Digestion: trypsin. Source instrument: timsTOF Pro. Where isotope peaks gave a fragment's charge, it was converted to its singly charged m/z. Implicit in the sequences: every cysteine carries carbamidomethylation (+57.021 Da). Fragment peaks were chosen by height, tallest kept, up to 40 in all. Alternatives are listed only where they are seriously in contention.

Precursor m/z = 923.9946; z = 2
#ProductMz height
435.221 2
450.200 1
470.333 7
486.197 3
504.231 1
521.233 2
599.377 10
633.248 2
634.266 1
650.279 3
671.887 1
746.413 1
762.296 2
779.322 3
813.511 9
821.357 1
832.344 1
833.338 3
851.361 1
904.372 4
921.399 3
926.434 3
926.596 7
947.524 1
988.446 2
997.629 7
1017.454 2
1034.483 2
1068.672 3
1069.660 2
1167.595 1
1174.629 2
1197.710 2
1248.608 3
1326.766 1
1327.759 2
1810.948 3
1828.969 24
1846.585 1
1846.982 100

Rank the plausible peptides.
QFSSAEEAALK[hydroxyisobutyryl]EPIIK (90%)

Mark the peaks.
450.20 b4, 470.33 y4, 521.23 b5, 599.38 y5, 633.25 b6-NH3, 650.28 b6, 762.30 b7-NH3, 779.32 b7, 813.51 y6, 832.34 b8-H2O, 833.34 b8-NH3, 904.37 b9-NH3, 921.40 b9, 926.60 y7, 997.63 y8, 1017.45 b10-NH3, 1034.48 b10, 1068.67 y9, 1197.71 y10, 1248.61 b11, 1326.77 y11, 1846.98 precursor

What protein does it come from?
Methylcrotonoyl-CoA carboxylase beta chain, mitochondrial (Mccc2, Q3ULD5), residues 496 to 511.